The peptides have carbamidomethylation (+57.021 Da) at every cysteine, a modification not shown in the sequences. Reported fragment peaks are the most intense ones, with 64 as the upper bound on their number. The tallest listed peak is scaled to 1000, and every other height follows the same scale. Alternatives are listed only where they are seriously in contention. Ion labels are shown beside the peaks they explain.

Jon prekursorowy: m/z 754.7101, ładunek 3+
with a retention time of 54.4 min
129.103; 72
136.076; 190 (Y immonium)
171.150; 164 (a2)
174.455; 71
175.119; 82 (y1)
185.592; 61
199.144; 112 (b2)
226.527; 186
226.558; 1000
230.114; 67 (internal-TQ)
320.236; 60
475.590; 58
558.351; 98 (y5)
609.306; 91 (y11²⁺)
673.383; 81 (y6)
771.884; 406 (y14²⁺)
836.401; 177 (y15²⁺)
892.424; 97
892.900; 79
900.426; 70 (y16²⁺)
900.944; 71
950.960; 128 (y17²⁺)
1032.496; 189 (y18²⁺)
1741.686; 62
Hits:
* VVYTQEPEVWTAADDGAVRR [90%]
Elemental formula: C99H152N28O33
Precursor mass error: +0.4 ppm
Matched intensity: 51%
Bonds covered: 9 of 19
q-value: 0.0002
Residues whose order the peaks leave open: P7-V9, W10-D14, G16-R19

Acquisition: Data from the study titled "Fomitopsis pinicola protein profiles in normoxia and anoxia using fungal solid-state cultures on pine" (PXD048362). The specimen is from Fomitopsis pinicola. Protease for the digest: trypsin. Run on Orbitrap Exploris 480.